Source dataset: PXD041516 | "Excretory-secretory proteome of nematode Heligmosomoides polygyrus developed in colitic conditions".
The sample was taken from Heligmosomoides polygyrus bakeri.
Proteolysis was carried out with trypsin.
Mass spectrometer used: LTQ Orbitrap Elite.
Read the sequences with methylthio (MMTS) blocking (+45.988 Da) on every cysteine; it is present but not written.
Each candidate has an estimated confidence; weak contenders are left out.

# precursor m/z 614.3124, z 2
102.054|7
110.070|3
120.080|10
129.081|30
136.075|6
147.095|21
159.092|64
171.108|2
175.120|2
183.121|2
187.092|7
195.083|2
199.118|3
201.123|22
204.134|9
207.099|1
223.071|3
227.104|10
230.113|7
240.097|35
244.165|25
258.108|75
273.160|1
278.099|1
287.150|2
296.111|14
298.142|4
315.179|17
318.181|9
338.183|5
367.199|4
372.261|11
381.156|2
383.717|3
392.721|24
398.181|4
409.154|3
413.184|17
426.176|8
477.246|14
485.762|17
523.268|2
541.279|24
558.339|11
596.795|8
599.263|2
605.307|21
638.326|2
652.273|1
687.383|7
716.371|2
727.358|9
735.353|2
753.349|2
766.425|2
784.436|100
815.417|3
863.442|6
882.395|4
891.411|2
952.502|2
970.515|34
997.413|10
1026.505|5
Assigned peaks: y2 +PK = 244.165; y3 +K = 372.261; y4 +W = 558.339; y5 +E = 687.383; y6 +P = 784.436; y6 2+ = 392.721; y7 +W = 970.515; y7 2+ = 485.762; b2 +EQ = 258.108; y6-H2O = 766.425; y6-H2O 2+ = 383.717; y7-H2O = 952.502; y7-NH3 2+ = 477.246; y8-NH3 2+ = 541.279; b2-H2O = 240.097; b3-H2O = 426.176; b5-H2O = 652.273; a1 = 102.054; a2 = 230.113; precursor-H2O 2+ = 605.307; internal PE = 227.104; internal WK = 315.179; internal WPE = 413.184; internal WPEW = 599.263; internal PEWKP = 638.326; imm. W = 159.092
Best candidate: EQWPEWKPK
Confidence: near certain, 99%
Modifications: none; Formula: C59H82N14O15; Precursor error: +1.5 ppm; Cleavages seen: 6 of 8; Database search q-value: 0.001; Protein's organism: Heligmosomoides polygyrus; Precursor neutral mass: 1226.610 Da